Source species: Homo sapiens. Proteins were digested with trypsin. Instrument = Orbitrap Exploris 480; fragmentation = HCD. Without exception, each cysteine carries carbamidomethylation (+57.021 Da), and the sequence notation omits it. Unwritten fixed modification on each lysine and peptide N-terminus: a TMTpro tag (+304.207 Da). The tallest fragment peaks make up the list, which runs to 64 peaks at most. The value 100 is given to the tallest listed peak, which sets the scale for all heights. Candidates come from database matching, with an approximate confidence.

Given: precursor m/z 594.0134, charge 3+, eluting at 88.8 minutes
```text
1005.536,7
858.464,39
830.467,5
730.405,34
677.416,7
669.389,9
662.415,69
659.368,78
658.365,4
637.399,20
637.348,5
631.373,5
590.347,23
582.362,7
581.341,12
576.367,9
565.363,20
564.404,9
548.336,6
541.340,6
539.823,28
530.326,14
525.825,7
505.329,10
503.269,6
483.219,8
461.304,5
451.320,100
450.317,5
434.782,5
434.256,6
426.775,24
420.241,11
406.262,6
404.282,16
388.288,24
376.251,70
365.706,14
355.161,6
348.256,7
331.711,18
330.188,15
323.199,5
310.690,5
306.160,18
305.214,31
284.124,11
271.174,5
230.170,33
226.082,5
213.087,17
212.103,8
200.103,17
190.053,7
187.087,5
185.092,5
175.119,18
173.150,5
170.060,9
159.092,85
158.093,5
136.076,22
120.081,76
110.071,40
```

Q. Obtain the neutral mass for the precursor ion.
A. Taking the proton mass 1.00728 off the m/z and then multiplying by 3 gives 1779.018 Da.

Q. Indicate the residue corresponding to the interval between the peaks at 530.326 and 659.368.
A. Delta = 129.042; match: glutamate (E) (residue mass 129.043).

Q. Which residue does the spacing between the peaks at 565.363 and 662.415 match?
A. The separation is 97.052, consistent with proline (P) at residue mass 97.053.

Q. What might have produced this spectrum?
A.
- APGEAQFIPNK [almost certain]

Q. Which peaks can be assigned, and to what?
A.
451.320 y1
659.368 b4
120.081 Imm-F
376.251 b1
662.415 y3
858.464 b6
730.405 b5
305.214 tag ion
565.363 y2
331.711 y3++
200.103 AQ internal
530.326 b3
284.124 PGE internal
483.219 PGEAQ internal
212.103 PN internal
348.256 a1
1005.536 b7
355.161 PGEA internal
548.336 y2-NH3
323.199 y3-NH3++
631.373 a4
830.467 a6

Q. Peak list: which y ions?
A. y1, y2 and y3.

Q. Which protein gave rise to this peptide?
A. Transformation/transcription domain-associated protein (TRRAP, Q9Y4A5), residues 569 to 579.